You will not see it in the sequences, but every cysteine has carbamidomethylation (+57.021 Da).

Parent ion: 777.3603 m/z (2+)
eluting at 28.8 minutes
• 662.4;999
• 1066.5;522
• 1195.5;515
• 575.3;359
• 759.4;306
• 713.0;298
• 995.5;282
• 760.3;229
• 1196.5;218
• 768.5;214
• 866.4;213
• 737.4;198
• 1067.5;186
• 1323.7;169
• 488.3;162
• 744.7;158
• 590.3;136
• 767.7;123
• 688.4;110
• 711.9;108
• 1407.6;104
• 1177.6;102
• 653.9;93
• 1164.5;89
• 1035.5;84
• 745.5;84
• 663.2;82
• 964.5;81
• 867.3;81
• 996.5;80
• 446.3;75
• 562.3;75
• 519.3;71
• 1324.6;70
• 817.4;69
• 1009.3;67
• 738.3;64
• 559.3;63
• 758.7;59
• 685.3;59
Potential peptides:
- MVKEAEEFAEQDK (0.99)
Mods: none; Precursor error: -1.2 ppm; Matched intensity: 71%; Bonds covered: 11 of 12; Measured neutral mass: 1552.706 Da; Stretches of unproven order: Q11-D12
Annotated peaks: y4 (519.3) | y5 (590.3) | y6 (737.4) | y7 (866.4) | y8 (995.5) | y9 (1066.5) | y10 (1195.5) | y11 (1323.7) | y11^2 (662.4) | y12^2 (711.9) | b4 (488.3) | b5 (559.3) | b6 (688.4) | b7 (817.4) | b8 (964.5) | b9 (1035.5) | b10 (1164.5) | b12 (1407.6) | y10-18 (1177.6) | precursor-18^2 (768.5) | y6 iso1 (738.3) | y7 iso1 (867.3) | y8 iso1 (996.5) | y9 iso1 (1067.5) | y10 iso1 (1196.5) | y11 iso1 (1324.6)

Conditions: The sample derives from Chlamydomonas reinhardtii. Sample conditions: run type: fraction series; material: whole cells; fraction: 50. Digest: trypsin. Tandem mass spectra were obtained by CID. MS2 resolution: low (0.5 m/z tolerance).